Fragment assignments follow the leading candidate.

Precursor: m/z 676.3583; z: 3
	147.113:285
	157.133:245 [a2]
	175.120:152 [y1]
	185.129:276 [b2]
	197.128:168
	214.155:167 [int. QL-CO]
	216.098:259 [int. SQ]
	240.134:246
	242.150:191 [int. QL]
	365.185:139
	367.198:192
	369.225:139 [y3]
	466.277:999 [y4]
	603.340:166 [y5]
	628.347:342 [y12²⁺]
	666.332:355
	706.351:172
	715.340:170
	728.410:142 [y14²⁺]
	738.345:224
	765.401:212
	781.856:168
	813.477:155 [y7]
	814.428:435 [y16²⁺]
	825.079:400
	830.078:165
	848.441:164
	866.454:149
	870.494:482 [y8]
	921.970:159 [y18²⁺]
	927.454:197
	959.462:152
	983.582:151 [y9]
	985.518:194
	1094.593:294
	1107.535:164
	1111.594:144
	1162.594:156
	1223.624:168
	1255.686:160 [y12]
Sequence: LASQGDSIGSQLGPIHPPPR
Confidence: confident, 99%
Calculated mass: 2026.0596 Da
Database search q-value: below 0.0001
From protein: Far upstream element-binding protein 2 (Khsrp, Q3U0V1)
Protein's organism: Mus musculus
Measured neutral mass: 2026.053 Da
Stretches of unproven order: L1-A2, S3-Q4, G5-D6, S7-I8, G9-Q11, P14-I15

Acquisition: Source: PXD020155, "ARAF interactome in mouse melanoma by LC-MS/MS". The sample was taken from Mus musculus. Conditions of this sample: strain: NRAS-mutated mouse melanoma cells; material: cultured melanoma cells; medium: HAM F-12 with 10% fetal bovine serum; extract: anti-ARAF immunoprecipitation, on-bead tryptic digest. Proteins were digested with trypsin. These are HCD spectra acquired on Q Exactive HF-X.